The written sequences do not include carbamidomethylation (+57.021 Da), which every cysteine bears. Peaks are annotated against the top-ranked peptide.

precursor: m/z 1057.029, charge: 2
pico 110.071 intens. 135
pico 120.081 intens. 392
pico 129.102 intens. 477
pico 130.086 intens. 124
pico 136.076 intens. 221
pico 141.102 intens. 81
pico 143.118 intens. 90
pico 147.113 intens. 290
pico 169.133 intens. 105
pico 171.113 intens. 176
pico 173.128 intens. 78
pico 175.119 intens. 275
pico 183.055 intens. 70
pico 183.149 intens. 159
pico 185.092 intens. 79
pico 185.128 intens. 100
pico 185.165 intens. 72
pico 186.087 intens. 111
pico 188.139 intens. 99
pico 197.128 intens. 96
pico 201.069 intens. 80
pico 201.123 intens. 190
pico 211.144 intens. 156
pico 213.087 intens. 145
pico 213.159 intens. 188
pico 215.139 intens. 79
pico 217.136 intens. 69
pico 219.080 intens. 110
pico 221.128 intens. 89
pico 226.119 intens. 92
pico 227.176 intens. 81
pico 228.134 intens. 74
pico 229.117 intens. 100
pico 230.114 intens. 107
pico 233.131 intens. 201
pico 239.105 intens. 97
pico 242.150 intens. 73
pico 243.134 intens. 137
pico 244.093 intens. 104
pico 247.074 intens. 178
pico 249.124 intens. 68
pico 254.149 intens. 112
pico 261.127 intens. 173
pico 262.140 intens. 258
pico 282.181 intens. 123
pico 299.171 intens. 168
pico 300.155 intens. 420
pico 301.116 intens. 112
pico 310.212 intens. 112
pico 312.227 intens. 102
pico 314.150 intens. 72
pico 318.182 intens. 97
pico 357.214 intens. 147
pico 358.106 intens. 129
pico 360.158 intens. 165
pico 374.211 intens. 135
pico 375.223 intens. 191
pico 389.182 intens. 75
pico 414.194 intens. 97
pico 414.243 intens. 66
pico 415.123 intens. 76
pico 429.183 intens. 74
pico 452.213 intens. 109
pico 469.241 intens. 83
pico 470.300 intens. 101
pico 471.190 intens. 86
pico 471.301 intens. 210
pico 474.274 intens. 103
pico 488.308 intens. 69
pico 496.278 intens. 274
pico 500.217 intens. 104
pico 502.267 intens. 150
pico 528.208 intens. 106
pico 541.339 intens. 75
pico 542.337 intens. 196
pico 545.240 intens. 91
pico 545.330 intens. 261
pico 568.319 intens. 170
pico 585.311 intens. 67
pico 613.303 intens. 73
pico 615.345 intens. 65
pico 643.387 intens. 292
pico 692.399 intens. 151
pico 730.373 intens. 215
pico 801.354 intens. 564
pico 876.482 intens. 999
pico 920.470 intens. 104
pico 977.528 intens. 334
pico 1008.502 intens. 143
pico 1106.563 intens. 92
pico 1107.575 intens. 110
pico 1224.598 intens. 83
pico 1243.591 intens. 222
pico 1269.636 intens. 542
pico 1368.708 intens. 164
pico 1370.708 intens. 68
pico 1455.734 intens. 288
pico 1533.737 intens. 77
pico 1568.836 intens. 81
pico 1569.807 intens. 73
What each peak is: y8 = 876.48, y11 = 1269.64, y1-H2O = 129.10, F immonium = 120.08, y9 = 977.53, y1 = 147.11, y13 = 1455.73, y5 = 545.33, y2 = 262.14, Y immonium = 136.08, y3 = 375.22, b2 = 171.11, b3 = 299.17, int DML = 360.16, y12 = 1368.71, y6 = 692.40, int PSFGL = 502.27, y3-H2O = 357.21, y1-NH3 = 130.09, int GQD = 301.12, y10 13C = 1107.58, b5-NH3 = 528.21, y4-H2O = 470.30, b4 = 414.19, int FGL = 318.18, y10 = 1106.56, b5 = 545.24, a2 = 143.12, int PSFG = 389.18, y4 = 488.31, int PSFGLL = 615.35
Potential peptides:
* LGQDMLSVYETPSFGLLDK (confidence 0.99)
Modifications: none | Chemical formula: C95H149N21O31S | Calculated mass: 2112.0449 Da | Intensity explained: 42% | Protein's organism: Spodoptera frugiperda

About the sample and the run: Species listed for the study: Spodoptera frugiperda and Trichoplusia ni. Sample conditions: strain: Sf21; material: cells; extract: tryptic peptides, high pH reversed-phase prefractionated; method: MaxQuant Andromeda peak list, HCD FTMS. Digestion of the proteins employed trypsin. Fragment peaks have been charge-reduced to 1+ wherever their charge could be determined.